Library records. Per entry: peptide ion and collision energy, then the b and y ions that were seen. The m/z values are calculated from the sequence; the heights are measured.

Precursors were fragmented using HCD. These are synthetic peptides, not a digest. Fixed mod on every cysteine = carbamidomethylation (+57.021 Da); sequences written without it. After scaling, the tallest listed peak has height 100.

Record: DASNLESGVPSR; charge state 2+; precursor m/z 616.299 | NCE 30
Masse 175.12 Int. 6 <y1> | Masse 187.07 Int. 21 <b2> | Masse 274.10 Int. 10 <b3> | Masse 359.20 Int. 94 <y3> | Masse 388.15 Int. 10 <b4> | Masse 458.27 Int. 8 <y4>
Masse 501.23 Int. 25 <b5> | Masse 515.29 Int. 24 <y5> | Masse 602.33 Int. 79 <y6> | Masse 731.37 Int. 100 <y7> | Masse 844.45 Int. 30 <y8> | Masse 958.50 Int. 16 <y9>
Masse 1045.53 Int. 11 <y10>

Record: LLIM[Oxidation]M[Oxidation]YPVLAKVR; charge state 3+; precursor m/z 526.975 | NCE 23
Masse 227.18 Int. 56 <b2> | Masse 293.71 Int. 8 <y5^2> | Masse 340.26 Int. 8 <b3> | Masse 391.77 Int. 8 <y7^2> | Masse 473.32 Int. 12 <y4> | Masse 546.82 Int. 16 <y9^2>
Masse 586.40 Int. 12 <y5> | Masse 620.33 Int. 56 <y10^2> | Masse 676.88 Int. 100 <y11^2> | Masse 733.42 Int. 12 <y12^2> | Masse 782.52 Int. 4 <y7> | Masse 797.39 Int. 4 <b6>

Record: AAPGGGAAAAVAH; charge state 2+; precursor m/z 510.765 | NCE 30
Masse 143.08 Int. 1 <b2> | Masse 156.08 Int. 10 <y1> | Masse 227.11 Int. 6 <y2> | Masse 326.18 Int. 2 <y3> | Masse 397.22 Int. 2 <y4> | Masse 411.20 Int. 3 <b6>
Masse 439.73 Int. 100 <y11^2> | Masse 468.26 Int. 2 <y5> | Masse 475.25 Int. 3 <y12^2> | Masse 482.24 Int. 3 <b7> | Masse 539.29 Int. 4 <y6> | Masse 553.27 Int. 3 <b8>
Masse 610.33 Int. 2 <y7> | Masse 667.35 Int. 2 <y8> | Masse 724.37 Int. 8 <y9> | Masse 781.40 Int. 12 <y10> | Masse 878.45 Int. 3 <y11>

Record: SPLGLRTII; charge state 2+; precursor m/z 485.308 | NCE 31
Masse 132.10 Int. 9 <y1> | Masse 185.09 Int. 28 <b2> | Masse 298.18 Int. 6 <b3> | Masse 312.70 Int. 2 <b6^2> | Masse 355.20 Int. 3 <b4> | Masse 363.22 Int. 5 <b7^2>
Masse 393.27 Int. 1 <y7^2> | Masse 419.76 Int. 1 <b8^2> | Masse 441.79 Int. 27 <y8^2> | Masse 502.33 Int. 7 <y4> | Masse 615.42 Int. 10 <y5> | Masse 624.38 Int. 2 <b6>
Masse 672.44 Int. 100 <y6> | Masse 725.43 Int. 7 <b7> | Masse 785.52 Int. 76 <y7> | Masse 838.51 Int. 5 <b8> | Masse 882.58 Int. 4 <y8>

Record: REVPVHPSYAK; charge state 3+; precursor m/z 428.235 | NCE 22
Masse 147.11 Int. 9 <y1> | Masse 218.15 Int. 2 <y2> | Masse 241.64 Int. 7 <b4^2> | Masse 283.15 Int. 20 <y5^2> | Masse 286.15 Int. 1 <b2> | Masse 351.68 Int. 18 <y6^2>
Masse 359.70 Int. 74 <b6^2> | Masse 381.21 Int. 2 <y3> | Masse 385.22 Int. 12 <b3> | Masse 449.74 Int. 2 <y8^2> | Masse 451.75 Int. 4 <b8^2> | Masse 468.25 Int. 4 <y4>
Masse 499.28 Int. 1 <y9^2> | Masse 533.28 Int. 9 <b9^2> | Masse 565.30 Int. 100 <y5> | Masse 568.80 Int. 39 <b10^2> | Masse 581.34 Int. 79 <b5> | Masse 702.36 Int. 7 <y6>
Masse 718.40 Int. 16 <b6> | Masse 898.48 Int. 1 <y8>

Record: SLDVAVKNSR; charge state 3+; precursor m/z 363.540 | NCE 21
Masse 201.12 Int. 8 <b2> | Masse 302.18 Int. 2 <y5^2> | Masse 316.15 Int. 2 <b3> | Masse 337.70 Int. 13 <y6^2> | Masse 376.19 Int. 5 <y3> | Masse 387.24 Int. 12 <y7^2>
Masse 444.75 Int. 100 <y8^2> | Masse 501.29 Int. 17 <y9^2> | Masse 504.29 Int. 8 <y4> | Masse 603.36 Int. 6 <y5> | Masse 674.39 Int. 9 <y6>

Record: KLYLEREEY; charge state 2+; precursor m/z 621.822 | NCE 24
Masse 182.08 Int. 6 <y1> | Masse 242.19 Int. 27 <b2> | Masse 311.12 Int. 2 <y2> | Masse 405.25 Int. 13 <b3> | Masse 466.76 Int. 4 <b7^2> | Masse 501.23 Int. 3 <y7^2>
Masse 518.33 Int. 8 <b4> | Masse 531.28 Int. 54 <b8^2> | Masse 557.77 Int. 2 <y8^2> | Masse 596.27 Int. 11 <y4> | Masse 647.38 Int. 5 <b5> | Masse 725.31 Int. 20 <y5>
Masse 803.48 Int. 2 <b6> | Masse 838.39 Int. 28 <y6> | Masse 932.52 Int. 4 <b7> | Masse 1001.46 Int. 100 <y7> | Masse 1061.56 Int. 3 <b8> | Masse 1114.54 Int. 59 <y8>

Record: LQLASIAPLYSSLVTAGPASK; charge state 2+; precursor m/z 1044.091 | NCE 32
Masse 234.14 Int. 4 <y2> | Masse 242.15 Int. 73 <b2> | Masse 355.23 Int. 32 <b3> | Masse 402.23 Int. 11 <y4> | Masse 426.27 Int. 14 <b4> | Masse 459.26 Int. 26 <y5>
Masse 513.30 Int. 12 <b5> | Masse 530.29 Int. 20 <y6> | Masse 626.39 Int. 6 <b6> | Masse 631.34 Int. 42 <y7> | Masse 695.88 Int. 3 <y14^2> | Masse 697.42 Int. 5 <b7>
Masse 730.41 Int. 16 <y8> | Masse 731.40 Int. 5 <y15^2> | Masse 831.46 Int. 4 <y17^2> | Masse 843.49 Int. 10 <y9> | Masse 930.53 Int. 8 <y10> | Masse 1017.56 Int. 16 <y11>
Masse 1180.62 Int. 12 <y12> | Masse 1293.70 Int. 4 <y13> | Masse 1390.76 Int. 100 <y14> | Masse 1461.79 Int. 48 <y15> | Masse 1574.88 Int. 9 <y16> | Masse 1661.91 Int. 12 <y17>
Masse 1732.95 Int. 7 <y18> | Masse 1846.03 Int. 3 <y19>

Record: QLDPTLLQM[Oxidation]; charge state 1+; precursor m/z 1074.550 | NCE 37
Masse 166.05 Int. 29 <y1> | Masse 242.15 Int. 100 <b2> | Masse 294.11 Int. 36 <y2> | Masse 357.18 Int. 51 <b3> | Masse 407.20 Int. 19 <y3> | Masse 454.23 Int. 3 <b4>
Masse 555.28 Int. 13 <b5> | Masse 668.36 Int. 19 <b6> | Masse 718.38 Int. 6 <y6> | Masse 781.45 Int. 5 <b7>